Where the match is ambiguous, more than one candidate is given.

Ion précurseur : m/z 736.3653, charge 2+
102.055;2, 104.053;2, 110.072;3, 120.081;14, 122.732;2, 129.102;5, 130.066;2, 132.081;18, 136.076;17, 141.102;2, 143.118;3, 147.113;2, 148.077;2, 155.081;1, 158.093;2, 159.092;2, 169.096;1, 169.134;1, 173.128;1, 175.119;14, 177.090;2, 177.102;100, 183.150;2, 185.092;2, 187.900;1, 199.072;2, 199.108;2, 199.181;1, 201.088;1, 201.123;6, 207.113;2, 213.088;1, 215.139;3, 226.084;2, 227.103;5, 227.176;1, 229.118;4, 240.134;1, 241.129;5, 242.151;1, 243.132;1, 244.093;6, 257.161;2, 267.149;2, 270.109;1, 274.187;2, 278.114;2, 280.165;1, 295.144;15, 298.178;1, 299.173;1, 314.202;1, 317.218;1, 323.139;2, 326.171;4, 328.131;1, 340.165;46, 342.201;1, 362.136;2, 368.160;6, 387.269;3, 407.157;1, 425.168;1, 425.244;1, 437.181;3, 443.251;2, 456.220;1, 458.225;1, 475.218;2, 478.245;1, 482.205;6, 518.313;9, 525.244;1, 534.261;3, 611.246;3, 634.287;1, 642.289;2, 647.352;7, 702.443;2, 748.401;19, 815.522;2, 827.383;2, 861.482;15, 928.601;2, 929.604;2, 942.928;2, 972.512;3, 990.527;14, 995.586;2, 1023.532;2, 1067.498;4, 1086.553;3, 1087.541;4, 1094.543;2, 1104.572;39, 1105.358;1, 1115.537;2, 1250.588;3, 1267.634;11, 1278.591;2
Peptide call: [Carbamidomethyl]-FYNELTEMLVR (85%); alternatively something unlisted (15%)
Modified residues: carbamidomethylation on the N-terminus
Molecular formula: C66H102N16O20S
Theoretical neutral mass: 1470.7177 Da
Precursor mass error: -1.1 ppm
Intensity explained: 69%
Measured neutral mass: 1470.716 Da
Peak assignments:
- 102.055: immonium E
- 104.053: immonium M
- 120.081: immonium F
- 136.076: immonium Y
- 158.093: y1-NH3
- 175.119: y1
- 177.102: a1
- 215.139: int(LT)
- 226.084: int(NE-H2O)
- 243.132: int(EL)
- 244.093: int(NE)
- 257.161: y2-NH3
- 274.187: y2
- 278.114: int(YN)
- 340.165: a2
- 362.136: int(TEM)
- 368.160: b2
- 387.269: y3
- 407.157: int(YNE)
- 458.225: int(NELT)
- 475.218: int(LTEM)
- 482.205: b3
- 518.313: y4
- 611.246: b4
- 647.352: y5
- 748.401: y6
- 861.482: y7
- 972.512: y8-H2O
- 990.527: y8
- 1086.553: y9-H2O
- 1087.541: y9-NH3
- 1104.572: y9
- 1267.634: y10

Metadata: In terms of species, the sample is from Sus scrofa domesticus. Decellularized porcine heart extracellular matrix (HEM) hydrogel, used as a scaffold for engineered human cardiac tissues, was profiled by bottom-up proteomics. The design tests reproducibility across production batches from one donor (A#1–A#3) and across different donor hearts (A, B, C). The sample: material: decellularized heart extracellular matrix hydrogel. The protease used was trypsin. MS instrument: Q Exactive HF | fragmentation: HCD.